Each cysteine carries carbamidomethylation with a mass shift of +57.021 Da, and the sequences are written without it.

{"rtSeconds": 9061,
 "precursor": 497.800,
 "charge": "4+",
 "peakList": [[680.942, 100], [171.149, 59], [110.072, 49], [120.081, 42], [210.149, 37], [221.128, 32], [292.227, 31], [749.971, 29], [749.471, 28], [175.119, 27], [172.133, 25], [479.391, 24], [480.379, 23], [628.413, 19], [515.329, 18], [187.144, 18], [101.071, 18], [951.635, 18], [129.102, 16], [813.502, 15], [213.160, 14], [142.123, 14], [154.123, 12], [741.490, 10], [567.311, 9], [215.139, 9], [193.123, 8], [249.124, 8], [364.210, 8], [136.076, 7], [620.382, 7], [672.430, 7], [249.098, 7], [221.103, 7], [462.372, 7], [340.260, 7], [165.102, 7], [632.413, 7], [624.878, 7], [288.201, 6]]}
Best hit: ITFQHPGRVPLILNLIR picked at isotope +1 (prob. 55%); or ITFQ[+0.9840]HPGRVPLILNLIR (prob. 30%)
Protein: Mediator of RNA polymerase II transcription subunit 1 (MED1, Q15648) | Protein positions: 396-412 | Neutral mass: 1987.171 Da (M+1 peak)
Peak identities, taking the likeliest candidate: 680.942 y12^2, 110.072 imm(H), 120.081 imm(F), 221.128 int. TF-CO, 749.971 y13^2 13C, 749.471 y13^2, 175.119 y1, 628.413 y5, 515.329 y4, 187.144 a2, 101.071 imm(Q), 951.635 y8, 813.502 y14^2, 741.490 y6, 567.311 b10^2, 215.139 b2, 249.124 int. TF, 672.430 y12-NH3^2, 340.260 int. LIL, 632.413 y11^2, 288.201 y2

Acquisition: The sample was obtained from Homo sapiens. The protease here was trypsin. These are HCD spectra.